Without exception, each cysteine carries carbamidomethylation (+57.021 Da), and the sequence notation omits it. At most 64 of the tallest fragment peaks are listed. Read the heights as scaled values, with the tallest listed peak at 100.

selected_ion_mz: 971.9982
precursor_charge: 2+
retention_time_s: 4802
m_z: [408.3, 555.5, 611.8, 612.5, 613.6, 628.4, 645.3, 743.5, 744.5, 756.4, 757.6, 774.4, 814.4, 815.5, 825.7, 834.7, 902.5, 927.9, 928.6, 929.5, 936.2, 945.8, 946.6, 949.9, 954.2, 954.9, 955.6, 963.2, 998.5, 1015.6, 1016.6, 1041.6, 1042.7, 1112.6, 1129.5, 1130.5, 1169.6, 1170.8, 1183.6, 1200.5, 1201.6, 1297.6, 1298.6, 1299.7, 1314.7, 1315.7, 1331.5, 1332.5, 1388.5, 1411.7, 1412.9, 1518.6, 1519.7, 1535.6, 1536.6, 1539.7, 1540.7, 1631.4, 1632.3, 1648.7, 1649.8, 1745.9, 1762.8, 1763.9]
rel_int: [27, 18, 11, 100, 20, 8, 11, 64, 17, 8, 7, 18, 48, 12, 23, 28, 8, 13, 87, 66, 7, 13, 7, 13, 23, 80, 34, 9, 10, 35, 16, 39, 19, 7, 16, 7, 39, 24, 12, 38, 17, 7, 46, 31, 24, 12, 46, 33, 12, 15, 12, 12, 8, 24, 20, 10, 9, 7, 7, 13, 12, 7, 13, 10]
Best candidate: FQQQLEQLNAMGFLNR[Label:13C(6)] - secure
Mods: a heavy SILAC label on R16
Chemical formula: C79[13C]6H133N25O25S
Theoretical neutral mass: 1941.9826 Da
Error: -0.4 ppm
From protein: Ubiquilin-2 (Ubqln2, Q9QZM0)
Annotated peaks: 408.3 is y(3)+ | 555.5 is y(4)+ | 612.5 is y(5)+ | 743.5 is y(6)+ | 814.4 is y(7)+ | 928.6 is y(8)+ | 1041.6 is y(9)+ | 1169.6 is y(10)+ | 1298.6 is y(11)+ | 1411.7 is y(12)+ | 1539.7 is y(13)+ | 834.7 is y(14)++ | 645.3 is b(5)+ | 774.4 is b(6)+ | 902.5 is b(7)+ | 1015.6 is b(8)+ | 1129.5 is b(9)+ | 1200.5 is b(10)+ | 1331.5 is b(11)+ | 1388.5 is b(12)+ | 1535.6 is b(13)+ | 1648.7 is b(14)+ | 1762.8 is b(15)+ | 628.4 is b(5)-NH3+ | 756.4 is b(6)-H2O+ | 998.5 is b(8)-NH3+ | 1112.6 is b(9)-NH3+ | 1183.6 is b(10)-NH3+ | 1314.7 is b(11)-NH3+ | 1518.6 is b(13)-NH3+ | 1745.9 is b(15)-NH3+ | 963.2 is parent-H2O++ | 613.6 is y(5)+ isotope | 744.5 is y(6)+ isotope | 815.5 is y(7)+ isotope | 929.5 is y(8)+ isotope | 1016.6 is b(8)+ isotope | 1042.7 is y(9)+ isotope | 1130.5 is b(9)+ isotope | 1170.8 is y(10)+ isotope | 1201.6 is b(10)+ isotope | 1299.7 is y(11)+ isotope | 1315.7 is b(11)-NH3+ isotope | 1332.5 is b(11)+ isotope | 1519.7 is b(13)-NH3+ isotope | 1536.6 is b(13)+ isotope | 1540.7 is y(13)+ isotope | 1649.8 is b(14)+ isotope | 1763.9 is b(15)+ isotope

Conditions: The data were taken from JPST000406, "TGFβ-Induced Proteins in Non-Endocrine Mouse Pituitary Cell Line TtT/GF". This one is from Mus musculus. The sample: strain: TtT/GF; material: cultured cells; silac mix: vehicle (light) and SB431542 TGFβ receptor I inhibitor (heavy); fraction: fraction 9. Proteolysis was carried out with trypsin. MS instrument: LTQ Orbitrap. MS2 resolution: low (0.5 m/z tolerance).